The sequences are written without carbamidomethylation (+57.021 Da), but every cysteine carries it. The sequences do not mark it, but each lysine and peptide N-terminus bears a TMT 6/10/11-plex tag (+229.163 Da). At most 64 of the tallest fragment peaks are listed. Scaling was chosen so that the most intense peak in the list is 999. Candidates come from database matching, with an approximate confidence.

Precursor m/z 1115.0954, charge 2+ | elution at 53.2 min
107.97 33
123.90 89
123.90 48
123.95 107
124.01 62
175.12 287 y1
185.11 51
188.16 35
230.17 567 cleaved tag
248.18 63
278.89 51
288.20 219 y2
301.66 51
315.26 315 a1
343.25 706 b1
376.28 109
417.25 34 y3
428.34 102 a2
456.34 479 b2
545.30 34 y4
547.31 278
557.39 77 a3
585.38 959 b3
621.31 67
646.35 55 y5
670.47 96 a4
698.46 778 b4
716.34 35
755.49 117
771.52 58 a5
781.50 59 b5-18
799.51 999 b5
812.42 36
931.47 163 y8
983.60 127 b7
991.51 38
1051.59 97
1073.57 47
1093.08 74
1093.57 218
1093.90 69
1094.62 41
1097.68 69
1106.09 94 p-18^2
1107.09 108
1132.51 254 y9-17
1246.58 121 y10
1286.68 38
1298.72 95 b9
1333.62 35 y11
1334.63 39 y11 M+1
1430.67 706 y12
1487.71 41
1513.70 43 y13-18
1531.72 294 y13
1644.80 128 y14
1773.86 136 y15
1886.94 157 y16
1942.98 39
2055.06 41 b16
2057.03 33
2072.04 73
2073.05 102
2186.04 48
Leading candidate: LIEITPSPW(diox)PGMTQELR (confidence 90%)
Modifications: dioxidation on W9
Theoretical neutral mass: 2228.1714 Da
Mass error: +2.2 ppm
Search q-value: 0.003
From protein: pyruvate carboxylase (E8L03_04525, A0ABX6NCB6)
Organism: Oceanidesulfovibrio marinus

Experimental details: The sample was prepared from Oceanidesulfovibrio marinus. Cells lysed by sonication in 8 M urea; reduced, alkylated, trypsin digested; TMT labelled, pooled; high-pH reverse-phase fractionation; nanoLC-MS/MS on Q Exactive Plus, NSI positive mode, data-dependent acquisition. Sample conditions: run type: fraction series; strain: CS1; material: cells. enzyme=trypsin. These are HCD spectra acquired on Q Exactive Plus.